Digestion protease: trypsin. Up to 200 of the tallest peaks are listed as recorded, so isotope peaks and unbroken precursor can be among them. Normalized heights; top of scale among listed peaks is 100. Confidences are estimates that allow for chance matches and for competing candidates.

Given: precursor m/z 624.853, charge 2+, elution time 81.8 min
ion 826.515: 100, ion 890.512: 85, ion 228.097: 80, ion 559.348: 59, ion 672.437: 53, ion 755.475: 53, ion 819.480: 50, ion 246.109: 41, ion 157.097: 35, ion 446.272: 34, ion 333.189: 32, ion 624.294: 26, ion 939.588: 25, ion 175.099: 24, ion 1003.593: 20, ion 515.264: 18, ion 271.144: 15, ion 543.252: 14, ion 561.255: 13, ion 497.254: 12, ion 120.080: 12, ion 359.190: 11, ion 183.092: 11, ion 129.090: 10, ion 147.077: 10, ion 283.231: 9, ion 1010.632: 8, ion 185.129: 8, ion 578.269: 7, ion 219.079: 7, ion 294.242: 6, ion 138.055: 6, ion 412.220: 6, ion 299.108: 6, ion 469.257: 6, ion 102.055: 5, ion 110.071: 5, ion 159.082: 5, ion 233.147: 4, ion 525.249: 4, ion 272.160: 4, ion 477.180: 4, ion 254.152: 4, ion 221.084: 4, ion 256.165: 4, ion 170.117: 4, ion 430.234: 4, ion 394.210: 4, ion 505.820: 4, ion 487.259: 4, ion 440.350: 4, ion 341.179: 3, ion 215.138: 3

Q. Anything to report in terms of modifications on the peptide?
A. Yes, namely oxidation on M6.

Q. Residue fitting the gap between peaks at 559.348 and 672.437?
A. The residue mass of leucine or isoleucine (L/I) is 113.084, which matches the gap of 113.089.

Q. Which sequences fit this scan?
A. SSALAM[Oxidation]ILLGTR
Est. probability: 0.99

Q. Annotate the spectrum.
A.
333.189  y3
446.272  y4
559.348  y5
672.437  y6
819.480  y7
890.512  y8
1003.593  y9
246.109  b3
359.190  b4
430.234  b5
755.475  y7-CH4SO
826.515  y8-CH4SO
1010.632  y10-CH4SO
228.097  b3-H2O
341.179  b4-H2O
412.220  b5-H2O
147.077  a2
185.129  int. AL
219.079  int. AM[Oxidation]
254.152  int. SAL-H2O
256.165  int. ALA
272.160  int. SAL

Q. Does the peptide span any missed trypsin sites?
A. No.

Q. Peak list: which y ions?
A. y3, y4, y5, y6, y7, y8 and y9.